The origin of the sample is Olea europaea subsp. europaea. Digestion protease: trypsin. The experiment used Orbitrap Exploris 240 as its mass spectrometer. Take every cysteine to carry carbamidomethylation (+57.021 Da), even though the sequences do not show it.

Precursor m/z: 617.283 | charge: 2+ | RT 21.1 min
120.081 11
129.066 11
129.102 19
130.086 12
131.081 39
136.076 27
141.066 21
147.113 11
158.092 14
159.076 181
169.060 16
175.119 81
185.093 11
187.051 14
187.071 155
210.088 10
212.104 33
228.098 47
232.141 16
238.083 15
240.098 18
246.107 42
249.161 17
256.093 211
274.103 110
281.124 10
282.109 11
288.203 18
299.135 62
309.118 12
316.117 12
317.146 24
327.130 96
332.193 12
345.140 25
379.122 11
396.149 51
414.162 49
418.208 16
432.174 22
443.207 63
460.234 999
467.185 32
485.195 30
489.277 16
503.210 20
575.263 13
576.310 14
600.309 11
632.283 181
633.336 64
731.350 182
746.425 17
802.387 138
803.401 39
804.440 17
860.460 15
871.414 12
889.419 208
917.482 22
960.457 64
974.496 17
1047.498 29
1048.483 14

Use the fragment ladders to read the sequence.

Precursor neutral mass is 1232.551 Da (m/z 617.283, charge state 2+).

We read the y series from the C-terminus, starting from water plus a proton (19.018):
y1 175.119: +156.101 = R
y 460.234: +285.115 = an unread stretch
y 575.263: +115.029 = D
y 632.283: +57.020 = G
y 731.350: +99.067 = V
y 802.387: +71.037 = A
y 889.419: +87.032 = S
y 960.457: +71.038 = A
y 1047.498: +87.041 = S
Going from the last y ion to the whole peptide (MH+): 186.06 = perhaps W, or A + D, or E + G (order unknown)

Beginning at a proton (1.007), read the b ions from the N-terminus:
b 187.071: +186.064 = perhaps W, or A + D, or E + G (order unknown)
b 274.103: +87.032 = S
b 345.140: +71.037 = A
b 432.174: +87.034 = S
b 503.210: +71.036 = A

So far the sequence reads [gap 186.064]SASAVGD[gap 285.115]R, with masses in place of the unread parts.

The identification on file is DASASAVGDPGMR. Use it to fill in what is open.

The gap of 186.064 is DA, calculated 186.064.
The gap of 285.115 is PGM, calculated 285.115.
Its calculated mass is 1232.546 Da, and the precursor gives 1232.551.

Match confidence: 0.99
Ions assigned: 158.092 = y1-NH3, 159.076 = a2, 169.060 = b2-H2O, 175.119 = y1, 187.071 = b2, 246.107 = a3, 256.093 = b3-H2O, 274.103 = b3, 317.146 = a4, 327.130 = b4-H2O, 345.140 = b4, 414.162 = b5-H2O, 432.174 = b5, 443.207 = y4-NH3, 460.234 = y4, 485.195 = b6-H2O, 503.210 = b6, 575.263 = y5, 632.283 = y6, 731.350 = y7, 802.387 = y8, 871.414 = y9-H2O, 889.419 = y9, 960.457 = y10, 1047.498 = y11